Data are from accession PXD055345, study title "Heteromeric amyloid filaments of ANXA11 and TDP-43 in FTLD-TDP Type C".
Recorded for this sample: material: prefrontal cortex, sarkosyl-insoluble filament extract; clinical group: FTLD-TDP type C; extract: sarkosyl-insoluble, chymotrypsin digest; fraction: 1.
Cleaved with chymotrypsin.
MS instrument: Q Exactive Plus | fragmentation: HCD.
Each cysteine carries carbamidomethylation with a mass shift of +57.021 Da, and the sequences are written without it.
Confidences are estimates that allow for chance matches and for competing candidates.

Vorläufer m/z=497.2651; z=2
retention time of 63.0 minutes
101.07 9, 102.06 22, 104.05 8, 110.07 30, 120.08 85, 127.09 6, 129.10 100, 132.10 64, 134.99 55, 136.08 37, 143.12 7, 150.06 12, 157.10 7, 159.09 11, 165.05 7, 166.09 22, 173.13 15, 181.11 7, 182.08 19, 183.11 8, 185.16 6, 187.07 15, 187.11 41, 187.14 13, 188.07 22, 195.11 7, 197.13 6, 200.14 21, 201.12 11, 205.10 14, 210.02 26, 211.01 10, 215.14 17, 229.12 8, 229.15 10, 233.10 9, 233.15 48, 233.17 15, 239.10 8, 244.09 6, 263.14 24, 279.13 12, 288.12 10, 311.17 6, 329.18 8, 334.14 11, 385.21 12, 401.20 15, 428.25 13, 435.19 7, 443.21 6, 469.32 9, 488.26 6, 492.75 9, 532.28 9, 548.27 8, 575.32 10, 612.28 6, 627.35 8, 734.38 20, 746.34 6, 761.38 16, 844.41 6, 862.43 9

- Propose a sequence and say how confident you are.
  AKEVFGETL [confident]

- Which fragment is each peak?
  immonium E = 102.06, immonium F = 120.08, y1 = 132.10, b2-NH3 = 183.11, b2 = 200.14, y2-H2O = 215.14, y2 = 233.15, internal-GET = 288.12, b3-H2O = 311.17, b3 = 329.18, internal-FGE = 334.14, y4-H2O = 401.20, b4 = 428.25, internal-FGET = 435.19, parent-H2O 2+ = 488.26, y5-H2O = 548.27, b5 = 575.32, b7 = 761.38, b8-H2O = 844.41, b8 = 862.43

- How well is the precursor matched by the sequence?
  Theoretical m/z = 497.2662, thus error = -2.2 ppm.